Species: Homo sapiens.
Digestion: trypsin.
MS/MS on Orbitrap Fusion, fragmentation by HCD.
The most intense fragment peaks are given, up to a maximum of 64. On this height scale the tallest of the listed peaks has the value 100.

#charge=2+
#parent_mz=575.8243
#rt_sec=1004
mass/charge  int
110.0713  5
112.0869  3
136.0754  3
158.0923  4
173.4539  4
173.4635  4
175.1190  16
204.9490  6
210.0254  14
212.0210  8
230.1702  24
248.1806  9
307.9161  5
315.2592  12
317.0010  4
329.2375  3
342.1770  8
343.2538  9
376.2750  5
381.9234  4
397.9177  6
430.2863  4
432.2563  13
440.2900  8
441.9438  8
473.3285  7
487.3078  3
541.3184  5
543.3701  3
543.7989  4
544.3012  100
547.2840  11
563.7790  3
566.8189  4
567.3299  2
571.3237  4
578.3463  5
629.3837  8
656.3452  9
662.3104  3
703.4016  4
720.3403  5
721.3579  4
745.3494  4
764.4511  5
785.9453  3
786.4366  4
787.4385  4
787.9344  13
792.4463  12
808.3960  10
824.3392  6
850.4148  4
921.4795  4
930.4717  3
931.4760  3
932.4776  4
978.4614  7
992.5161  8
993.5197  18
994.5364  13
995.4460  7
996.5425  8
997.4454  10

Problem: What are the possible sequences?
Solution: [TMT6plex]-ISAAGYPSR
Confidence: secure

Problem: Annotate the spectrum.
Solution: imm R-NH3 at 112.0869 | imm Y at 136.0754 | y1-NH3 at 158.0923 | y1 at 175.1190 | intact tag at 230.1702 | a1 at 315.2592 | y3-NH3 at 342.1770 | b1 at 343.2538 | b2 at 430.2863 | a3 at 473.3285 | precursor-H2O++ at 566.8189 | b5 at 629.3837 | y7 at 721.3579 | a6 at 764.4511 | b6 at 792.4463 | y8 at 808.3960
Another precursor seems to contribute: [TMT6plex]-VTLC[Carbamidomethyl]C[Carbamidomethyl]DR, charge 2, m/z 576.79; its peaks: b3 at 543.3701 | b4 at 703.4016 | y6 at 824.3392 | b6 at 978.4614